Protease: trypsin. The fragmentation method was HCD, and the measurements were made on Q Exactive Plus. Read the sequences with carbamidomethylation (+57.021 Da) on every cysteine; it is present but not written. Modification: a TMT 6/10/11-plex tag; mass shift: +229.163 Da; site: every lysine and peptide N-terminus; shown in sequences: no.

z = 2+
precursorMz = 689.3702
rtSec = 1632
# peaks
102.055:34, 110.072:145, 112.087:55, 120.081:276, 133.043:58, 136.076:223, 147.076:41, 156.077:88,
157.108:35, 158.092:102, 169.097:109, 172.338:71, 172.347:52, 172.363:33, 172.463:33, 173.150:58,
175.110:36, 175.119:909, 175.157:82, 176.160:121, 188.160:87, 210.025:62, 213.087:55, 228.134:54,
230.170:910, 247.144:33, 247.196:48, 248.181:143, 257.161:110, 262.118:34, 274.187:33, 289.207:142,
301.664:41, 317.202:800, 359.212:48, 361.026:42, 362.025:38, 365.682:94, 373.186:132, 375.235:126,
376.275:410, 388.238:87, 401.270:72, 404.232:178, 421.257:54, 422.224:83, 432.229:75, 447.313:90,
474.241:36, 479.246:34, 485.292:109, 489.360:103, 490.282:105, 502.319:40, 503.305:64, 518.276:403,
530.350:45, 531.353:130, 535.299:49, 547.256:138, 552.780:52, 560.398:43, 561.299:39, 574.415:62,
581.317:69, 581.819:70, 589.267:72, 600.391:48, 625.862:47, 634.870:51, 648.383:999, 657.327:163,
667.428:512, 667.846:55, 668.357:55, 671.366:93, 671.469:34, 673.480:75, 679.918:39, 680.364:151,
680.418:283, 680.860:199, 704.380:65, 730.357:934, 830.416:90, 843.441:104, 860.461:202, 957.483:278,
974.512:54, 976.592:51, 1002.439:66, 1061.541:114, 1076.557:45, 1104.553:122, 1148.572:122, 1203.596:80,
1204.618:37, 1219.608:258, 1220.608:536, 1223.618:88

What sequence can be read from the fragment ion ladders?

The precursor is at m/z 689.3702, its charge is 2+, and its neutral mass is 1376.726 Da.

y series, C-terminal residue first, counted from water plus a proton (19.018):
y1 175.119: +156.101 = R
y2 274.187: +99.068 = V
y3 421.257: +147.070 = F
y4 535.299: +114.042 = N
y5 648.383: +113.084 = L/I
y7 860.461: +212.078 = a gap consistent with D + P
y8 974.512: +114.051 = N
y9 1061.541: +87.029 = S
From the final y ion to the full peptide (MH+): 316.19 = S with the terminal +229.16

b series, reading in from the N-terminus, initial value a proton (1.007):
b1 317.202: +316.195 = S with the terminal +229.16
b2 404.232: +87.030 = S
b3 518.276: +114.044 = N
b5 730.357: +212.081 = a gap consistent with D + P
b6 843.441: +113.084 = L/I
b7 957.483: +114.042 = N
b8 1104.553: +147.070 = F
Subtracting water and the last b ion from MH+: 255.17 = a gap consistent with R + V

Partial sequence: SSN[212.081]LNFVR. Any L could be I.

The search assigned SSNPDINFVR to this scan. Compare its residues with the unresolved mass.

PD accounts for the 212.081 gap (calc. 212.080).
The whole peptide comes to 1376.725 Da, against 1376.726 measured.

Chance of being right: 99%
Peak identities:
m/z 175.119: y1
m/z 274.187: y2
m/z 421.257: y3
m/z 535.299: y4
m/z 648.383: y5
m/z 860.461: y7
m/z 974.512: y8
m/z 1061.541: y9
m/z 317.202: b1
m/z 404.232: b2
m/z 518.276: b3
m/z 730.357: b5
m/z 843.441: b6
m/z 957.483: b7
m/z 1104.553: b8
m/z 157.108: y1-H2O
m/z 158.092: y1-NH3
m/z 257.161: y2-NH3
m/z 422.224: y7-NH3(2+)
m/z 479.246: y8-NH3(2+)
m/z 289.207: a1
m/z 490.282: a3
m/z 1076.557: a8
m/z 680.364: parent-H2O(2+)
m/z 680.860: parent-NH3(2+)
m/z 213.087: internal-PD
m/z 228.134: internal-IN
m/z 247.144: internal-FV
m/z 262.118: internal-NF
m/z 112.087: immonium R-NH3
m/z 120.081: immonium F
m/z 230.170: tag ion